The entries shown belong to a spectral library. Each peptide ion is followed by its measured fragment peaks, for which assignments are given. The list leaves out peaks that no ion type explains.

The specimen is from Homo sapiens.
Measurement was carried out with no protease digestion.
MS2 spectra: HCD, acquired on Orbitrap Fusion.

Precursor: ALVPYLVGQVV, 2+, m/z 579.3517
1040.613 ... 129 "b(10)"
942.548 ... 298 "b(9) iso1"
941.545 ... 254 "b(9)"
874.503 ... 960 "y(8)"
756.466 ... 422 "b(7)"
658.355 ... 258 "internal PYLVGQ"
657.397 ... 309 "b(6)"
614.387 ... 115 "y(6)"
544.314 ... 153 "b(5)"
501.303 ... 264 "y(5)"
473.275 ... 273 "internal LVPY"
402.235 ... 273 "y(4)"
374.207 ... 538 "internal PYL"
285.156 ... 350 "internal VGQ"
284.197 ... 557 "b(3)"
261.123 ... 708 "internal PY"
233.128 ... 492 "internal PY-CO"
217.154 ... 308 "y(2)"
186.087 ... 316 "internal GQ"
185.128 ... 999 "b(2)"
157.133 ... 509 "a(2)"
136.075 ... 190 "Y immonium"
118.086 ... 235 "y(1)"
86.096 ... 580 "L/I immonium"
84.044 ... 199 "Q-NH3 immonium"
Estimated confidence: 99%

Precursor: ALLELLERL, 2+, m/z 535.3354
938.566 ... 83 "b(8)"
885.540 ... 771 "y(7)"
782.464 ... 43 "b(7)"
772.456 ... 928 "y(6)"
754.446 ... 130 "y(6)-H2O"
653.423 ... 100 "b(6)"
643.414 ... 800 "y(5)"
540.340 ... 140 "b(5)"
530.330 ... 650 "y(4)"
526.330 ... 59 "precursor-H2O 2+"
469.788 ... 461 "b(8) 2+"
443.274 ... 223 "y(7) 2+"
427.256 ... 169 "b(4)"
417.246 ... 348 "y(3)"
400.220 ... 31 "y(3)-NH3"
399.261 ... 34 "a(4)"
356.218 ... 124 "internal LLE"
298.213 ... 197 "b(3)"
288.203 ... 178 "y(2)"
271.177 ... 68 "y(2)-NH3"
243.134 ... 365 "internal LE"
227.176 ... 67 "internal LL"
215.139 ... 217 "internal LE-CO"
199.181 ... 87 "internal LL-CO"
185.129 ... 600 "b(2)"
157.134 ... 731 "a(2)"
132.102 ... 59 "y(1)"
102.055 ... 31 "E immonium"
86.096 ... 999 "L/I immonium"
Estimated confidence: 99%

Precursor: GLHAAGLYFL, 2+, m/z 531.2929
930.481 ... 239 "b(9)"
783.413 ... 576 "b(8)"
755.420 ... 62 "a(8)"
620.352 ... 255 "b(7)"
592.357 ... 64 "a(7)"
522.288 ... 28 "precursor-H2O 2+"
507.268 ... 95 "b(6)"
465.745 ... 224 "b(9) 2+"
450.245 ... 62 "b(5)"
392.211 ... 28 "b(8) 2+"
379.209 ... 57 "b(4)"
308.172 ... 108 "b(3)"
290.161 ... 54 "b(3)-H2O"
279.170 ... 295 "y(2)"
209.103 ... 38 "internal HA"
143.118 ... 46 "a(2)"
136.075 ... 243 "Y immonium"
132.102 ... 278 "y(1)"
120.081 ... 999 "F immonium"
110.071 ... 161 "H immonium"
86.096 ... 600 "L/I immonium"
Estimated confidence: 99%